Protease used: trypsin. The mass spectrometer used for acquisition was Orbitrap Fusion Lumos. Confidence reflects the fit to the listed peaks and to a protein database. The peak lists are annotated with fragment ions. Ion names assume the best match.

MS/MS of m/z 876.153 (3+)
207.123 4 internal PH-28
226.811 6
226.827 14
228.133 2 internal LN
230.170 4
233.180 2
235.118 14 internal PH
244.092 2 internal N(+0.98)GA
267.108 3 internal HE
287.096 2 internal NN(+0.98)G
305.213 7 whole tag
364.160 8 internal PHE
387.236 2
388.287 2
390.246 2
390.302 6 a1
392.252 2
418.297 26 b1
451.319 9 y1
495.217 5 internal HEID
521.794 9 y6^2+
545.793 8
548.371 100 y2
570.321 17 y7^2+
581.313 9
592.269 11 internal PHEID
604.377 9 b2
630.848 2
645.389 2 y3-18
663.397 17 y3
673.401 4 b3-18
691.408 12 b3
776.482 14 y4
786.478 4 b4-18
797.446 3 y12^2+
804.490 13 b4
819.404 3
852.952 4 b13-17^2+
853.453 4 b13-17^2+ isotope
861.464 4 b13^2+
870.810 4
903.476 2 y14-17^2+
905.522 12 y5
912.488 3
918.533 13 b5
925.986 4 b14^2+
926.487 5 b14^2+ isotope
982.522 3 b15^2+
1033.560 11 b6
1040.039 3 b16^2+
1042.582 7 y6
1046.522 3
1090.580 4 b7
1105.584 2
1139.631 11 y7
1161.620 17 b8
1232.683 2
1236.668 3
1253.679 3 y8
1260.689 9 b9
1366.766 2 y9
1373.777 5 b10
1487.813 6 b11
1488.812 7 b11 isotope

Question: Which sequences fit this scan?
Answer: (+304.21)-IWSLNN(+0.98)GAVLNPHEIDPK(+304.21) (0.99)

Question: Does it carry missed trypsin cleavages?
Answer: The peptide contains none.

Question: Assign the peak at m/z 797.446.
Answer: The annotation at m/z 797.446 is y12^2+, which stands for the last 12 residues (GAVLNPHEIDPK), charge 2+.

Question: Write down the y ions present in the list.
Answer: y1, y2, y3, y4, y5, y6, y7, y8, y9 and y12.

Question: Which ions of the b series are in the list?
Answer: b1, b2, b3, b4, b5, b6, b7, b8, b9, b10, b11, b13, b14, b15 and b16.